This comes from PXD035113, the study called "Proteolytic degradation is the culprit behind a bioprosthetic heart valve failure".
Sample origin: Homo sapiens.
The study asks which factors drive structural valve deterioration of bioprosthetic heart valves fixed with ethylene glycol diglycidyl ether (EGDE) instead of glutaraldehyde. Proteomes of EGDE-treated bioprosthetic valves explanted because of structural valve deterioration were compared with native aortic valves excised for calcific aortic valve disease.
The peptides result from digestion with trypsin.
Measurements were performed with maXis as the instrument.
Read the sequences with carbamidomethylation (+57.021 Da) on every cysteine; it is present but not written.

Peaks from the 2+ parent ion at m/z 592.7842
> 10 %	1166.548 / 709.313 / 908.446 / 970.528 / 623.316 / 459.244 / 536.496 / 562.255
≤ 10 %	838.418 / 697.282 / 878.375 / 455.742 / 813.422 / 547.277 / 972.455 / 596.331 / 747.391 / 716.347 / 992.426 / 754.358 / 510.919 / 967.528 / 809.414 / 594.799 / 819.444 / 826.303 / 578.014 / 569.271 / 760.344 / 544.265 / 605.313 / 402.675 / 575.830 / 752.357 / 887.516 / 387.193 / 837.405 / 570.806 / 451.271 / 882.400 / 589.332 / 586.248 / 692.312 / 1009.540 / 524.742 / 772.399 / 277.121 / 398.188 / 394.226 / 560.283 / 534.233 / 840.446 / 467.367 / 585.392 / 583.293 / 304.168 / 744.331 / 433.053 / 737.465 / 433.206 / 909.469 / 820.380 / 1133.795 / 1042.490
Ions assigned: 277.12 = b2; 433.21 = y3; 562.26 = y4; 605.31 = b5-H2O; 623.32 = b5; 709.31 = y5; 752.36 = b6; 820.38 = y6-NH3; 837.41 = y6; 908.45 = y7; 992.43 = b8-H2O
Proposed sequence: EFAKFEEER
Estimated confidence: very strong
Theoretical neutral mass: 1183.5510 Da; Precursor error: +2.4 ppm; Bond coverage: 5 of 8; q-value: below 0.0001; Protein match: Integrin beta-3 (ITGB3, P05106); Residues: 752-760; Organism: Homo sapiens; Stretches of unproven order: E1-F2, E7-R9